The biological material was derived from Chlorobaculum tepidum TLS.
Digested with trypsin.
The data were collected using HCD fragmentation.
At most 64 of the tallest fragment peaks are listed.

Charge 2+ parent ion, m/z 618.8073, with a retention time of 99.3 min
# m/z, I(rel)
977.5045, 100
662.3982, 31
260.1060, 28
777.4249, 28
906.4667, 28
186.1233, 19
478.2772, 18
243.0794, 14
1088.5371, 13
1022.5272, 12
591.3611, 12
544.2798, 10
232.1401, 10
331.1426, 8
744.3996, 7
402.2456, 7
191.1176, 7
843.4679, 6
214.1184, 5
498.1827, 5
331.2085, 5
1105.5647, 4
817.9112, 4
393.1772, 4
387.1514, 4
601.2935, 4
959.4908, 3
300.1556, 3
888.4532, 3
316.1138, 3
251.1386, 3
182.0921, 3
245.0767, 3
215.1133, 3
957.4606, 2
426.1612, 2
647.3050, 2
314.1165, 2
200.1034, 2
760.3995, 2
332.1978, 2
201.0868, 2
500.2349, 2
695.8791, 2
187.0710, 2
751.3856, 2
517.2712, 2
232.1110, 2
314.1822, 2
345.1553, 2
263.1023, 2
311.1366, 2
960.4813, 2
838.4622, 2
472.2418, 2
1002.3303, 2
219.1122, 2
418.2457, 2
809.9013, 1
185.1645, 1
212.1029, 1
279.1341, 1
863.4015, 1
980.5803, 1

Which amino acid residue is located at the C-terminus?
R (arginine).

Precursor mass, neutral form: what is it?
1235.600 Da, i.e. (m/z − 1.00728) × 2.

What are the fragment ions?
y2 +GR: 232.1401
y3 +V: 331.2085
y4 +F: 478.2772
y5 +I: 591.3611
y6 +A: 662.3982
y7 +D: 777.4249
y8 +E: 906.4667
y9 +A: 977.5045
y10 +Q: 1105.5647
b2 +MQ: 260.1060
b3 +A: 331.1426
y2-NH3: 215.1133
y3-NH3: 314.1822
y7-NH3: 760.3995
y8-H2O: 888.4532
y9-H2O: 959.4908
y9-NH3: 960.4813
y10-NH3: 1088.5371
y10-H2O++: 544.2798
b2-NH3: 243.0794
b3-NH3: 314.1165
a2: 232.1110
internal-DA: 187.0710
internal-QA: 200.1034
internal-AE: 201.0868
internal-ED: 245.0767
internal-DAI: 300.1556
internal-AED: 316.1138
internal-AIF: 332.1978
internal-AEDA: 387.1514

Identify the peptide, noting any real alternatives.
MQAEDAIFVGR, 0.99